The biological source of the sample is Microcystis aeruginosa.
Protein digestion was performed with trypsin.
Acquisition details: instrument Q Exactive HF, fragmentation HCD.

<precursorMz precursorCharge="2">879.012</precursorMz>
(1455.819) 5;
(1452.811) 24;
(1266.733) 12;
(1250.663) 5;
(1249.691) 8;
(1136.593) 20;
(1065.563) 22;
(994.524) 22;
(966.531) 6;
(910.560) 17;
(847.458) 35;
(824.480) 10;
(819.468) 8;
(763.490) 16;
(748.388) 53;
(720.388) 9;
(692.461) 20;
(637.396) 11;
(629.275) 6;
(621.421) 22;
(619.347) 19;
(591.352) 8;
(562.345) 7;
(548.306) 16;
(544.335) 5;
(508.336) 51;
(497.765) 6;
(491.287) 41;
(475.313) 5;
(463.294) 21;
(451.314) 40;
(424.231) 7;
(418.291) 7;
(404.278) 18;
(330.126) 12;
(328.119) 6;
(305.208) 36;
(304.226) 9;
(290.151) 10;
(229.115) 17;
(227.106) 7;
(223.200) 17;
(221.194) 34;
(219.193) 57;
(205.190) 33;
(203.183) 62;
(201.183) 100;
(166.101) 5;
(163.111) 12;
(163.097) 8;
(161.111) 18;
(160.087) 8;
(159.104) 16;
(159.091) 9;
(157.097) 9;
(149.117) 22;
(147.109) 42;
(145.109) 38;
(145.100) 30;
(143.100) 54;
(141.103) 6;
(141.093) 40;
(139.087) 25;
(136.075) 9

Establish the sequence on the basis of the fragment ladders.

Converting the precursor at m/z 879.012 (2+) to neutral mass gives 1756.009 Da.

y-ion series, C-terminus onward, starting at 19.018 (water plus a proton):
y1 451.314: +432.296 = K(+304.21)
y2 508.336: +57.022 = G
y3 621.421: +113.085 = L/I
y4 692.461: +71.040 = A
y5 763.490: +71.029 = A
y6 910.560: +147.070 = F
y 1266.733: +356.173 = an unread stretch
Delta (MH+ - last y): 490.28 = W with the terminal +304.21

The b-ion series, read from the N-terminus, with a start of 1.007 (one proton):
b1 491.287: +490.280 = W with the terminal +304.21
b2 548.306: +57.019 = G
b3 619.347: +71.041 = A
b4 748.388: +129.041 = E
b5 847.458: +99.070 = V
b6 994.524: +147.066 = F
b7 1065.563: +71.039 = A
b8 1136.593: +71.030 = A
b9 1249.691: +113.098 = L/I
Last b ion to whole peptide (MH+, less water): 489.32 = a gap, perhaps G + K(+304.21)

The peptide in the match is [iTRAQ8plex]-WGAEVFAALGK[iTRAQ8plex], at 1756.013 Da by calculation. The masses do not tell L from I, so that choice is not read from the ladders.

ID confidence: 0.99
Ion assignments: {"y1": 451.314, "y2": 508.336, "y3": 621.421, "y4": 692.461, "y5": 763.490, "y6": 910.560, "y10": 1266.733, "b1": 491.287, "b2": 548.306, "b3": 619.347, "b4": 748.388, "b5": 847.458, "b6": 994.524, "b7": 1065.563, "b8": 1136.593, "b9": 1249.691, "a1": 463.294, "a3": 591.352, "a4": 720.388, "a6": 966.531, "immonium W": 159.091, "intact tag": 305.208}